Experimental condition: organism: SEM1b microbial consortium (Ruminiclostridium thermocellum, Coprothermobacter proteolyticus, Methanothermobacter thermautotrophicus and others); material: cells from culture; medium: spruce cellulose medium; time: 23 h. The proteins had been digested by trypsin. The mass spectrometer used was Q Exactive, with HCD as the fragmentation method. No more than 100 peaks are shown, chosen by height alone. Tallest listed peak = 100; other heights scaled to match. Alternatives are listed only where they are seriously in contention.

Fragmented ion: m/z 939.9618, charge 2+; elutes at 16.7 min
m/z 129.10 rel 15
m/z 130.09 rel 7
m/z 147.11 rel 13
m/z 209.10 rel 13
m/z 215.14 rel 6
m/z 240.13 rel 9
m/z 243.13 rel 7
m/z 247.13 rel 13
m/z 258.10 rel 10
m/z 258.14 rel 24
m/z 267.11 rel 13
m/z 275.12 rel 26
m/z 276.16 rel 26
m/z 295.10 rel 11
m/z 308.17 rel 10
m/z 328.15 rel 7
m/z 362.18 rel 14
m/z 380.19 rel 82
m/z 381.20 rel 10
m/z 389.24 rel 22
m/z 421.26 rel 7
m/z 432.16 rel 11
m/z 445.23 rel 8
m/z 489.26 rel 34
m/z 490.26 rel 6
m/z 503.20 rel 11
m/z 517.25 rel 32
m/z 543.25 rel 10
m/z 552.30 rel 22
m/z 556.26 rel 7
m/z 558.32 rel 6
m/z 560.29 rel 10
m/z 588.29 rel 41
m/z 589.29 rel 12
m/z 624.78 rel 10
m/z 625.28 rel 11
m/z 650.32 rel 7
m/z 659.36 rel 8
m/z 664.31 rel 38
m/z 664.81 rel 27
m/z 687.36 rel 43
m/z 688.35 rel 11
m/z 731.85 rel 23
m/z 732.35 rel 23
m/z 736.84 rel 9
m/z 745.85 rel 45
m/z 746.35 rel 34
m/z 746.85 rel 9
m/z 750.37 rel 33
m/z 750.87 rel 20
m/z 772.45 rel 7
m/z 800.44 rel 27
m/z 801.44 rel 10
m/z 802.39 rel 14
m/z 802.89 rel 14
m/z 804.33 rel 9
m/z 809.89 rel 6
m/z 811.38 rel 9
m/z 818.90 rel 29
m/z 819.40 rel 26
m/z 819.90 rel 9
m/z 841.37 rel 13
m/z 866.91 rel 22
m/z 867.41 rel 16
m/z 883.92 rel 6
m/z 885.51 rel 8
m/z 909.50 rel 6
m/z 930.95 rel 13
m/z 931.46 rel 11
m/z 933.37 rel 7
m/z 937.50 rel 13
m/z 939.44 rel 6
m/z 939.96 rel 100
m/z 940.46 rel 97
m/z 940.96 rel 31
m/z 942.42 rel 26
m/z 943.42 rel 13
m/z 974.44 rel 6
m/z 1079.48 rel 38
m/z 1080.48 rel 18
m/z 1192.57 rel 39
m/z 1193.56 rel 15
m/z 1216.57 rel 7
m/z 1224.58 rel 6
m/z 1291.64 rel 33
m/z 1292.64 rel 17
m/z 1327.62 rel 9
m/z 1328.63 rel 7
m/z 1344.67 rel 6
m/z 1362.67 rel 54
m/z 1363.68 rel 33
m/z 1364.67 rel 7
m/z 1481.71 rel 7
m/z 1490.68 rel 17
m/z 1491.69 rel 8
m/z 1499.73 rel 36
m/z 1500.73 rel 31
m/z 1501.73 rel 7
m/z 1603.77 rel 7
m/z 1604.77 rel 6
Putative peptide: IEHHGILHTC(+57.02)EYLEK - 99%
Calculated mass: 1877.9094 Da | Precursor mass error: -0.2 ppm | Cleavages seen: 11 of 14 | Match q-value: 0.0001 | Measured neutral mass: 1877.909 Da
Interpreted peaks:
y(1)-H2O 129.10
y(1)-NH3 130.09
y(1) 147.11
a(2) 215.14
b(2) 243.13
internal-HH-CO 247.13
y(2)-H2O 258.14
internal-EH 267.11
internal-HH 275.12
y(2) 276.16
internal-HGI 308.17
b(3)-H2O 362.18
b(3) 380.19
b(3) isotope 381.20
y(3) 389.24
internal-HGIL 421.26
internal-HHGI 445.23
a(4) 489.26
a(4) isotope 490.26
b(4) 517.25
y(4) 552.30
a(6) 659.36
b(11) 2+ 664.31
b(11) 2+ isotope 664.81
b(6) 687.36
b(6) isotope 688.35
b(12)-H2O 2+ 736.84
b(12) 2+ 745.85
b(12) 2+ isotope 746.35
b(12) 2+ 2nd isotope 746.85
y(12) 2+ 750.37
y(12) 2+ isotope 750.87
a(7) 772.45
b(7) 800.44
b(7) isotope 801.44
b(13) 2+ 802.39
b(13) 2+ isotope 802.89
y(13)-H2O 2+ 809.89
y(13) 2+ 818.90
y(13) 2+ isotope 819.40
y(13) 2+ 2nd isotope 819.90
y(6) 841.37
b(14) 2+ 866.91
b(14) 2+ isotope 867.41
a(8) 909.50
p-H2O 2+ 930.95
p-H2O 2+ isotope 931.46
b(8) 937.50
p 2+ 939.96
p 2+ isotope 940.46
p 2+ 2nd isotope 940.96
y(7) 942.42
y(7) isotope 943.42
y(8) 1079.48
y(8) isotope 1080.48
y(9) 1192.57
y(9) isotope 1193.56
b(11) 1327.62
b(11) isotope 1328.63
y(11)-H2O 1344.67
y(11) 1362.67
y(11) isotope 1363.68
y(11) 2nd isotope 1364.67
y(12)-H2O 1481.71
b(12) 1490.68
b(12) isotope 1491.69
y(12) 1499.73
y(12) isotope 1500.73
y(12) 2nd isotope 1501.73
b(13) 1603.77
b(13) isotope 1604.77